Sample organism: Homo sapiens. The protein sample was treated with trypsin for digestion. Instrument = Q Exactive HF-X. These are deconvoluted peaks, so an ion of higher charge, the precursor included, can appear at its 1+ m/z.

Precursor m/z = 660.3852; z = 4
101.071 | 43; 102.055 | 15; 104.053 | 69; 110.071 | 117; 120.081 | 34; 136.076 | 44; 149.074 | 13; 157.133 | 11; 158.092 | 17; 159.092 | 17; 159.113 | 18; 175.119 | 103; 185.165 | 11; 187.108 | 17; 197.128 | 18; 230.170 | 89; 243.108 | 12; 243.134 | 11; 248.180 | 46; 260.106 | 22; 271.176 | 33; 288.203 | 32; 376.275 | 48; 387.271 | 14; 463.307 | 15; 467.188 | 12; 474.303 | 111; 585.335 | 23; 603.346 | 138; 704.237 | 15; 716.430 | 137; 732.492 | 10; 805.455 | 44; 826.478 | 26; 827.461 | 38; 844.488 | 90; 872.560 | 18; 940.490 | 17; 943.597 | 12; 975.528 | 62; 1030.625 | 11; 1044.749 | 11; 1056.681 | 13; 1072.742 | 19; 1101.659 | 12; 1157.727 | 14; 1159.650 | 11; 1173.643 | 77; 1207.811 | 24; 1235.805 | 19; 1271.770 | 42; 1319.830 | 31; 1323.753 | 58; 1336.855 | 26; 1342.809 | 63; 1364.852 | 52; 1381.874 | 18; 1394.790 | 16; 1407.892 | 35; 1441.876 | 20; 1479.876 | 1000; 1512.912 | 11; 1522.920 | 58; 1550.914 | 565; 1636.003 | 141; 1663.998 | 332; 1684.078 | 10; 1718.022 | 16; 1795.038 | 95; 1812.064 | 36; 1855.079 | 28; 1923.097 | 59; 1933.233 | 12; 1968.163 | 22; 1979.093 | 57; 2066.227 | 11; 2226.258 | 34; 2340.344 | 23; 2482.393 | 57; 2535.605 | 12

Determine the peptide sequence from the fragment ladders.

Neutral precursor mass: 2637.512 Da, from m/z 660.3852 at charge 4+.

y ladder as read from the C-terminus, with water plus a proton (19.018) as the base:
y1 175.119: +156.101 = R
y2 288.203: +113.084 = L/I
y3 387.271: +99.068 = V
y4 474.303: +87.032 = S
y5 603.346: +129.043 = E
y6 716.430: +113.084 = L/I
y7 844.488: +128.058 = Q
y8 975.528: +131.040 = M
y10 1159.650: +184.122 = a gap (could be A + L/I, in either order)
Delta (MH+ - last y): 1478.87 = residues not identified by this step

With a proton (1.007) as the starting point, the b ladder from the N-terminus reads:
b(n) 1072.742: +1071.735 = residues not identified by this step
b(n) 1235.805: +163.063 = Y
b(n) 1364.852: +129.047 = E
b(n) 1479.876: +115.024 = D
b(n) 1550.914: +71.038 = A
b(n) 1663.998: +113.084 = L/I
b(n) 1795.038: +131.040 = M
b(n) 1923.097: +128.059 = Q

The steps fix [1071.735 Da]YEDALMQLESVLR, where a mass stands for residues that they leave open. Leu and Ile weigh the same, so both are written L.

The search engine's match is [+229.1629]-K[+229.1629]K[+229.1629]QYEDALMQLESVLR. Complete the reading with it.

The gap of 1071.735 is [+229.1629]-K[+229.1629]K[+229.1629]Q, calculated 1071.737.
Total: 2637.513 Da calculated, 2637.512 Da from the precursor.

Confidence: confident, 99%
Explained peaks:
| m/z | ion |
|---|---|
| 101.071 | immonium Q |
| 102.055 | immonium E |
| 104.053 | immonium M |
| 136.076 | immonium Y |
| 158.092 | y1-NH3 |
| 159.113 | int(SV-CO) |
| 175.119 | y1 |
| 187.108 | int(SV) |
| 230.170 | tag ion |
| 243.134 | int(LE) |
| 260.106 | int(MQ) |
| 271.176 | y2-NH3 |
| 288.203 | y2 |
| 387.271 | y3 |
| 474.303 | y4 |
| 585.335 | y5-H2O |
| 603.346 | y5 |
| 716.430 | y6 |
| 826.478 | y7-H2O |
| 827.461 | y7-NH3 |
| 844.488 | y7 |
| 975.528 | y8 |
| 1044.749 | a3 |
| 1072.742 | b3 |
| 1159.650 | y10 |
| 1207.811 | a4 |
| 1235.805 | b4 |
| 1336.855 | a5 |
| 1364.852 | b5 |
| 1479.876 | b6 |
| 1522.920 | a7 |
| 1550.914 | b7 |
| 1636.003 | a8 |
| 1663.998 | b8 |
| 1795.038 | b9 |
| 1923.097 | b10 |